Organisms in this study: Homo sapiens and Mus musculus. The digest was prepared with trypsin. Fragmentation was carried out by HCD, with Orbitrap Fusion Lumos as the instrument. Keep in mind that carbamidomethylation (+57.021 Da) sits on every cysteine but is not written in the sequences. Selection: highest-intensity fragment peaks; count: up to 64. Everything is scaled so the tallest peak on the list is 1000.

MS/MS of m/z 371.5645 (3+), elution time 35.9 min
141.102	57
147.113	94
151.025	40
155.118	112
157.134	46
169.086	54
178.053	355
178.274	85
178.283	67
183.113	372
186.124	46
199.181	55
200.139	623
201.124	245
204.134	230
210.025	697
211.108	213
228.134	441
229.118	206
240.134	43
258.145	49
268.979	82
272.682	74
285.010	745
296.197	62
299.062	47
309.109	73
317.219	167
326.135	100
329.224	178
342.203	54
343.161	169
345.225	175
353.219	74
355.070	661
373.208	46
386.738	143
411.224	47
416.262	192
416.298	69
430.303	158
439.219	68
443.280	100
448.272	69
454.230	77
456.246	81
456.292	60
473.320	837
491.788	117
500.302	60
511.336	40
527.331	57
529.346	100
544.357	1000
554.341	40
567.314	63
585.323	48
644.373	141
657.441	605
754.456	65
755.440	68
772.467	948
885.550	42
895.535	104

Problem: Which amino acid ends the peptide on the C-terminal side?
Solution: Lysine, K.

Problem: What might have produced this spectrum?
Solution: LNLDLAGLRK
Reliability: 0.99
Also possible: none close

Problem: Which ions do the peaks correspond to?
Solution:
544.357	y5+
772.467	y7+
473.320	y4+
200.139	a2+
657.441	y6+
228.134	b2+
201.124	internal-LD-CO
211.108	b2-NH3+
229.118	internal-LD
329.224	y6++
343.161	internal-NLD
386.738	y7++
491.788	y9-NH3++
443.280	y8++
147.113	y1+
456.246	b4+
272.682	y5++
416.298	y3+
439.219	b4-NH3+
755.440	y7-NH3+
754.456	y7-H2O+
456.292	y4-NH3+
500.302	y9++
527.331	y5-NH3+
342.203	internal-LDL
885.550	y8+

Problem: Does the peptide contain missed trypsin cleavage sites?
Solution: Yes, 1; the enzyme did not cut after R9.